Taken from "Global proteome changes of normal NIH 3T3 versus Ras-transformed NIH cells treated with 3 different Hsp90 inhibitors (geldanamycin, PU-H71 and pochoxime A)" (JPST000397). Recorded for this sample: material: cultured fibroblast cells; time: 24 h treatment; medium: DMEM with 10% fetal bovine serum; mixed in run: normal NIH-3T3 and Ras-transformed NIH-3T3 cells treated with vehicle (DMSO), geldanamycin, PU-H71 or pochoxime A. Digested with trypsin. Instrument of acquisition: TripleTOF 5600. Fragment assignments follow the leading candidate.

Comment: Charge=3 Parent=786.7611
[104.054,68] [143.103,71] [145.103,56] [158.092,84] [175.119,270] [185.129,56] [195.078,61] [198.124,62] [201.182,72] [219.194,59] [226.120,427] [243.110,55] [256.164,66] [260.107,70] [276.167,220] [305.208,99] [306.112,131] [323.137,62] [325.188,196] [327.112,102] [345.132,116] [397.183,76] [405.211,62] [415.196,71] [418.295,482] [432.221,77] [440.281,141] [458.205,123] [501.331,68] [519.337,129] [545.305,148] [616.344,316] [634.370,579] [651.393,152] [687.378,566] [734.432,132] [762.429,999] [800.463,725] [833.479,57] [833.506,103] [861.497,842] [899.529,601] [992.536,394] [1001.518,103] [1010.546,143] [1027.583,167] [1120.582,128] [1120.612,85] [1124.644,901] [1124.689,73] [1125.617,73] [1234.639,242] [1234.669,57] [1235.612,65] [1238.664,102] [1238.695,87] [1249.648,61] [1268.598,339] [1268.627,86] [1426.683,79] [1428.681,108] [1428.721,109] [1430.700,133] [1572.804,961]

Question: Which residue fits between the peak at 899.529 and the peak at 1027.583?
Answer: Measured gap 128.054 versus residue mass 128.059: a match to glutamine (Q).

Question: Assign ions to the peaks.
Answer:
* 175.119 = y1 +R
* 432.221 = y3 +QE
* 545.305 = y4 +L
* 616.344 = y5 +A
* 687.378 = y6 +A
* 800.463 = y7 +L
* 899.529 = y8 +V
* 1027.583 = y9 +Q
* 1124.644 = y10 +P
* 1238.695 = y11 +N
* 418.295 = b1 +(+304.21)-L
* 519.337 = b2 +T
* 634.370 = b3 +D
* 762.429 = b4 +Q
* 861.497 = b5 +V
* 992.536 = b6 +M
* 1234.639 = b8 +QN
* 158.092 = y1-17
* 415.196 = y3-17
* 501.331 = b2-18
* 734.432 = a4
* 833.506 = a5
* 185.129 = internal-LA
* 198.124 = internal-PQ-28
* 226.120 = internal-PQ
* 243.110 = internal-QN
* 256.164 = internal-LAA
* 260.107 = internal-MQ
* 325.188 = internal-PQV
* 104.054 = imm. M

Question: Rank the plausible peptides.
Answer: (+304.21)-LTDQVMQNPQVLAALQER (0.99)

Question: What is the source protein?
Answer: Nucleosome assembly protein 1-like 4 (Nap1l4, Q78ZA7), residues 27 to 44.

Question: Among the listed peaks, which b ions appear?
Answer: b1, b2, b3, b4, b5, b6 and b8.

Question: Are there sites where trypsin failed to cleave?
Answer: It has none.

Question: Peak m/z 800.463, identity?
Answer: The peak at m/z 800.463 is assigned to y7, which represents the last 7 residues (LAALQER), charge 1+.